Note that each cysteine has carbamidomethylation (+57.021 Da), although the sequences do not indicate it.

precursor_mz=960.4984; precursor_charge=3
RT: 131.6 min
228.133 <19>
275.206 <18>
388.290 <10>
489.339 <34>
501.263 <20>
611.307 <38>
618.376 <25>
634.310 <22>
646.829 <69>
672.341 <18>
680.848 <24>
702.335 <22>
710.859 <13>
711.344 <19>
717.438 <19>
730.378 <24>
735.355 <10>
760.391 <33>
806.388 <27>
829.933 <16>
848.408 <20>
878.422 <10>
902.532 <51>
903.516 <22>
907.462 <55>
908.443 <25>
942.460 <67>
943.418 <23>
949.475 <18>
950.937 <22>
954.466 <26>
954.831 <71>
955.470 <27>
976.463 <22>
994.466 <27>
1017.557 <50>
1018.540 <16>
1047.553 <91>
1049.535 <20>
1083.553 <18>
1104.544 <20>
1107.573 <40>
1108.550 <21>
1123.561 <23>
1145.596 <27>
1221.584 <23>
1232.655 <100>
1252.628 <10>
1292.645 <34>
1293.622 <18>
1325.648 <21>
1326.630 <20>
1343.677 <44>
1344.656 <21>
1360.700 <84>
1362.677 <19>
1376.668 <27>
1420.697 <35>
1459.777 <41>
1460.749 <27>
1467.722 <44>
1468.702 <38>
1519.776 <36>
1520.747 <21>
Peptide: KTFQETATSLNAQVQSQDGQVETLKK (high)
Theoretical neutral mass: 2878.4672 Da | Matched intensity: 59% | Cleavages seen: 19 of 25 | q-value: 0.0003
Explained peaks: 228.133: internal LN; 275.206: y2; 388.290: y3; 489.339: y4; 611.307: b11^2+; 618.376: y5; 634.310: b5; 646.829: b12^2+; 672.341: y12-NH3^2+; 680.848: y12^2+; 702.335: b13-NH3^2+; 710.859: b13^2+; 717.438: y6; 730.378: y13^2+; 735.355: b6; 760.391: b14^2+; 829.933: y15^2+; 902.532: y8; 907.462: b8; 954.831: precursor-NH3^3+; 976.463: b9-H2O; 994.466: b9; 1017.557: y9; 1107.573: b10; 1145.596: y10; 1232.655: y11; 1292.645: b12; 1325.648: y24^2+; 1343.677: y12-NH3; 1360.700: y12; 1420.697: b13; 1459.777: y13; 1519.776: b14

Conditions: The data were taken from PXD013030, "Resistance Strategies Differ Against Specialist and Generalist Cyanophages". The sample: organism: Synechococcus; treatment: cyanophage infection. Enzyme: trypsin. These are HCD spectra acquired on Q Exactive.